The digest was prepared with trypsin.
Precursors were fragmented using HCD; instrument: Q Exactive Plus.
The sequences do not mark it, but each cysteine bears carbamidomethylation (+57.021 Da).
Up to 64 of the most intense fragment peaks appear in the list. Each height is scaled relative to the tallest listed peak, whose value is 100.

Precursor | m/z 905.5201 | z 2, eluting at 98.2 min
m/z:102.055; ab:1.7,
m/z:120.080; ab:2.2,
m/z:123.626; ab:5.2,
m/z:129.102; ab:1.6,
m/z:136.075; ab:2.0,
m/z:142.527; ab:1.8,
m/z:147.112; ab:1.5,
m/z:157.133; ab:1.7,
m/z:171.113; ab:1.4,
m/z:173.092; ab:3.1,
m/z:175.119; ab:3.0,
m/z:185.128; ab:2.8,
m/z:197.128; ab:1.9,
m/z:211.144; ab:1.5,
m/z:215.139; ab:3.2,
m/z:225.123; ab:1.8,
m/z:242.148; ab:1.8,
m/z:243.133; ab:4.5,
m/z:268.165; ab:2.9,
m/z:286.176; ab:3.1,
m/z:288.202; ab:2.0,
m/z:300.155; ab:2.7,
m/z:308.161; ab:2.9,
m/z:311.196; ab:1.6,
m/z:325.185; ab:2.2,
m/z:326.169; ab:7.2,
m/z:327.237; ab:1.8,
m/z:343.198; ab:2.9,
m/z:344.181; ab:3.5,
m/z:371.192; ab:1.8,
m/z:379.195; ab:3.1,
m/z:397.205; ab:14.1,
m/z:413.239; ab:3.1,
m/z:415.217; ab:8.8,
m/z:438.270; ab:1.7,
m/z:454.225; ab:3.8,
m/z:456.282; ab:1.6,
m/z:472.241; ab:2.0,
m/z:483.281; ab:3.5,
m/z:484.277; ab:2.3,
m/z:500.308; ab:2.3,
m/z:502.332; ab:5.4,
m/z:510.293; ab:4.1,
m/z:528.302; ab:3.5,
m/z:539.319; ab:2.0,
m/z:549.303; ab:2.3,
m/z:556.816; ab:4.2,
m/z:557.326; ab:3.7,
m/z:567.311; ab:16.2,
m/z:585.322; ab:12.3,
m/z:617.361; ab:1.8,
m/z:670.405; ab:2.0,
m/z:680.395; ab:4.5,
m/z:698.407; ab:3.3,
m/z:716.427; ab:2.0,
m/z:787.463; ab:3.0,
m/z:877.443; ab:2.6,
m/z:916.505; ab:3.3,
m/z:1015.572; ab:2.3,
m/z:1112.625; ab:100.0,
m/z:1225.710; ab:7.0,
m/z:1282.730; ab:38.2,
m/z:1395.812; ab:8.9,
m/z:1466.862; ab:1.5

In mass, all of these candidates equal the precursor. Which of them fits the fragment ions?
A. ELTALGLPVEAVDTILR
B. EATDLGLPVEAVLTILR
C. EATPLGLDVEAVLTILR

Final answer: A, ELTALGLPVEAVDTILR.

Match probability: 99%
Identified fragments: 175.12 = y(1), 288.20 = y(2), 502.33 = y(4), 617.36 = y(5), 716.43 = y(6), 787.46 = y(7), 916.51 = y(8), 1015.57 = y(9), 1112.63 = y(10), 556.82 = y(10)++, 1225.71 = y(11), 1282.73 = y(12), 1395.81 = y(13), 1466.86 = y(14), 243.13 = b(2), 344.18 = b(3), 415.22 = b(4), 528.30 = b(5), 585.32 = b(6), 698.41 = b(7), 225.12 = b(2)-H2O, 326.17 = b(3)-H2O, 397.21 = b(4)-H2O, 510.29 = b(5)-H2O, 567.31 = b(6)-H2O, 680.40 = b(7)-H2O, 102.06 = a(1), 215.14 = a(2), 500.31 = a(5), 557.33 = a(6), 157.13 = int(AL-CO), 171.11 = int(LG), 173.09 = int(TA), 185.13 = int(AL), 197.13 = int(PV), 211.14 = int(LP), 242.15 = int(ALG), 268.17 = int(GLP), 286.18 = int(LTA), 300.16 = int(VEA), 343.20 = int(TALG)